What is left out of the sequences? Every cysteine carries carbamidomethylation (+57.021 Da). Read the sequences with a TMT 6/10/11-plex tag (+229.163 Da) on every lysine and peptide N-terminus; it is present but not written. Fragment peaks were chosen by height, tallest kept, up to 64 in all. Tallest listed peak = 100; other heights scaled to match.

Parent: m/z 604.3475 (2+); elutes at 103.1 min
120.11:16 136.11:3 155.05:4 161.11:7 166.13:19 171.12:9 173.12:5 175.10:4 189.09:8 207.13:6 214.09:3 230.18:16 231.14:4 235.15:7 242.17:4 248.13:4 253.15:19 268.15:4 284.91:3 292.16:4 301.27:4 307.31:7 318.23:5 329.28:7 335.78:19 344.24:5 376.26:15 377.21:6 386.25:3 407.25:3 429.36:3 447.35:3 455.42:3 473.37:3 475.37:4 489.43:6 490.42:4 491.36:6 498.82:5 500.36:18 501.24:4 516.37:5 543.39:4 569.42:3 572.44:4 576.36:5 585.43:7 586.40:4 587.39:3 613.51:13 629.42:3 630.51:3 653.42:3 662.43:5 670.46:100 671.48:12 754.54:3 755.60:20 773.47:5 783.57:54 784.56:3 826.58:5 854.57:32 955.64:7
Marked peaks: 166.13: y1 | 253.15: y2 | 329.28: b1 | 386.25: b2 | 500.36: b3 | 613.51: b4 | 670.46: b5 | 783.57: b6 | 854.57: b7 | 955.64: b8 | 235.15: y2-H2O | 407.25: y4-H2O | 653.42: b5-NH3 | 301.27: a1 | 585.43: a4 | 755.60: a6 | 826.58: a7 | 120.11: imm. F | 501.24: b3 isotope | 671.48: b5 isotope | 784.56: b6 isotope
Call: VGNLGLATSF (confident, 99%)
Monoisotopic mass: 1206.6811 Da
Cleavages seen: 9 of 9
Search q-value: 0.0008
Cleavage: one end was not made by the enzyme
Order not fixed by the main ion series: none

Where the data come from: Sample from Homo sapiens. Cleaved with trypsin. Fragmentation by HCD; spectra measured on Orbitrap Fusion. MS2 resolution: low (0.5 m/z tolerance).